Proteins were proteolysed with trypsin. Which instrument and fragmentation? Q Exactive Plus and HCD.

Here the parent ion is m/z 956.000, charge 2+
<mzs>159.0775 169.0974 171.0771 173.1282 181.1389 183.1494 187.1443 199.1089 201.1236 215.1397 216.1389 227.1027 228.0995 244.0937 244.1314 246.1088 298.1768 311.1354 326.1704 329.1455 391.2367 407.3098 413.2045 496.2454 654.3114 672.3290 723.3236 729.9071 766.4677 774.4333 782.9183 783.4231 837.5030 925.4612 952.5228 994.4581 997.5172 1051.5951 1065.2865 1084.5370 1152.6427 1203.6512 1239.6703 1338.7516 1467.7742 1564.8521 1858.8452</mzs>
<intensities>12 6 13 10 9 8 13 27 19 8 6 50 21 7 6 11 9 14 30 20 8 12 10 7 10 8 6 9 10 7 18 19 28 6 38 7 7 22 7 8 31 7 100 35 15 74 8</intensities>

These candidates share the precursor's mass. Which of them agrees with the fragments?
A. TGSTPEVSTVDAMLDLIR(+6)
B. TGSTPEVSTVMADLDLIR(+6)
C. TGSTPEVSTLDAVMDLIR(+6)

A (TGSTPEVSTVDAMLDLIR(+6)). The matched b and y ions number 15 for A, 13 for B and 12 for C.

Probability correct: 0.99
Peak annotations: 159.0775 b2, 173.1282 TV-CO internal, 181.1389 y1, 199.1089 TP internal, 201.1236 TV internal, 227.1027 PE internal, 228.0995 b3-H2O, 246.1088 b3, 326.1704 PEV internal, 329.1455 b4-H2O, 407.3098 y3, 413.2045 PEVS internal, 654.3114 b7-H2O, 672.3290 b7, 766.4677 y6, 782.9183 y14(2+), 783.4231 y14(2+)+i, 837.5030 y7, 952.5228 y8, 1051.5951 y9, 1152.6427 y10, 1239.6703 y11, 1338.7516 y12, 1467.7742 y13, 1564.8521 y14